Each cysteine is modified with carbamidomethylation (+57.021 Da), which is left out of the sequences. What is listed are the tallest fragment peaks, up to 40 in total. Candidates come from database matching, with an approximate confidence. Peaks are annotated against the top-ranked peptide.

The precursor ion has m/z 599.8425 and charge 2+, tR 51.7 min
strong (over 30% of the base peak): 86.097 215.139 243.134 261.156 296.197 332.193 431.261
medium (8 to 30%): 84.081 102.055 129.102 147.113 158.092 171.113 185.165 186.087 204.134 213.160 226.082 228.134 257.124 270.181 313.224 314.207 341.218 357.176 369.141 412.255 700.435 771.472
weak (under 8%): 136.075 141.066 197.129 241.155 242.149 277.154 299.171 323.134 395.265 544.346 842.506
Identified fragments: imm(K-NH3) = 84.081 | imm(L/I) = 86.097 | imm(E) = 102.055 | y1-H2O+ = 129.102 | y1+ = 147.113 | internal-NA-CO = 158.092 | internal-AV = 171.113 | internal-LV-CO = 185.165 | internal-NA = 186.087 | y2+ = 204.134 | internal-LV = 213.160 | a2+ = 215.139 | internal-AVG = 228.134 | internal-AAV = 242.149 | b2+ = 243.134 | internal-NAA = 257.124 | y3+ = 261.156 | internal-VGL = 270.181 | internal-AAVG = 299.171 | y4+ = 332.193 | internal-AVGL = 341.218 | b3+ = 357.176 | y5+ = 431.261 | y6+ = 544.346 | y8+ = 700.435 | y9+ = 771.472 | y10+ = 842.506
Match: LENAAVGLVAGGK
ID confidence: 99%
Competing matches: nothing close
Chemical formula: C52H91N15O17
Precursor error: -1.1 ppm
Matched intensity: 84%
Bonds covered: 10 of 12
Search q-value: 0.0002
Neutral mass: 1197.670 Da
Peptide ends: one end was not made by the enzyme
Residues whose order the peaks leave open: L1-E2, V6-G7

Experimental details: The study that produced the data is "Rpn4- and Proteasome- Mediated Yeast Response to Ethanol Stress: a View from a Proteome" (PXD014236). organism=Saccharomyces cerevisiae. The sample: medium: YPD. Enzymatic digestion was performed using trypsin. The instrument used was Q Exactive HF.